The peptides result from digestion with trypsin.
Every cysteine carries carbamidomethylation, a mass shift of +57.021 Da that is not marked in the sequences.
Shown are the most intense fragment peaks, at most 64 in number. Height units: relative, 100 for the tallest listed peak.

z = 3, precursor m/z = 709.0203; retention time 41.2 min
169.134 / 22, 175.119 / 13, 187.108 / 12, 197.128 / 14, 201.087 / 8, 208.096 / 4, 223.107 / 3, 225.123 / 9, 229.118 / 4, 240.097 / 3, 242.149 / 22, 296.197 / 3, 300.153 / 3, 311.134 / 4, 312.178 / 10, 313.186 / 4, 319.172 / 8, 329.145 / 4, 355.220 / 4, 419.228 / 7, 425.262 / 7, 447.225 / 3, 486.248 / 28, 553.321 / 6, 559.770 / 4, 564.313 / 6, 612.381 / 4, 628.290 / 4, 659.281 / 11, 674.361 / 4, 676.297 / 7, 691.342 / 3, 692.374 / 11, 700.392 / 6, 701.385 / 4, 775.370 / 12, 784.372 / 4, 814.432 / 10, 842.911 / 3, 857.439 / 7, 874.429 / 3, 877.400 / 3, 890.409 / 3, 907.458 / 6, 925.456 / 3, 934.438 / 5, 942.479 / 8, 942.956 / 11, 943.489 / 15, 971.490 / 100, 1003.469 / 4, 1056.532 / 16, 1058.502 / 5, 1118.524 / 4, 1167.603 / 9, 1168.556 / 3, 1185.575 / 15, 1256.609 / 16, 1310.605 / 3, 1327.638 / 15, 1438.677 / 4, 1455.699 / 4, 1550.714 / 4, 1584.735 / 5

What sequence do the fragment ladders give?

The precursor, m/z 709.0203 with charge state 3+, has neutral mass 2124.039 Da.

The y series is read from the C-terminus and starts from water plus a proton (19.018):
y1 175.119: +156.101 = R
y2 312.178: +137.059 = H
y3 425.262: +113.084 = L/I
y4 553.321: +128.059 = Q
y5 700.392: +147.071 = F
y6 814.432: +114.040 = N
y8 1056.532: +242.100 = a mass that would fit N + Q
y9 1185.575: +129.043 = E
y10 1256.609: +71.034 = A
y11 1327.638: +71.029 = A
y12 1455.699: +128.061 = Q
y13 1584.735: +129.036 = E
Gap from the last y ion to MH+: 540.31 = a gap that this step does not resolve

b series, N-terminal residue first, counted from a proton (1.007):
b2 242.149: +241.142 = a mass that would fit L/I + Q
b3 313.186: +71.037 = A

b 313.186 plus y 1584.735 differs from the neutral mass plus two protons by 228.13 = a gap that this step does not resolve

Together the steps give [gap 241.142]A[gap 228.13]EQAAE[gap 242.100]NFQLHR, with each open stretch written as its mass. Any L could be I.

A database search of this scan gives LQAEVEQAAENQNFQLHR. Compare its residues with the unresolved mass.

241.142 Da is LQ, whose residues add up to 241.143.
228.13 Da is EV, whose residues add up to 228.111.
242.100 Da is NQ, whose residues add up to 242.102.
The peptide's calculated mass is 2124.035 Da.

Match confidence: 99%
Fragment matches: b2 242.149 | y10 1256.609 | y8 1056.532 | y9 1185.575 | y11 1327.638 | y1 175.119 | y2 312.178 | y6 814.432 | b2-NH3 225.123 | y3 425.262 | y4 553.321 | y5 700.392 | y13 1584.735 | y12 1455.699 | y13-NH3^2 784.372 | y12-NH3 1438.677 | b3 313.186 | int QAE 329.145 | int QAE-H2O 311.134 | y9-NH3 1168.556 | y7-NH3 925.456 | int AEV 300.153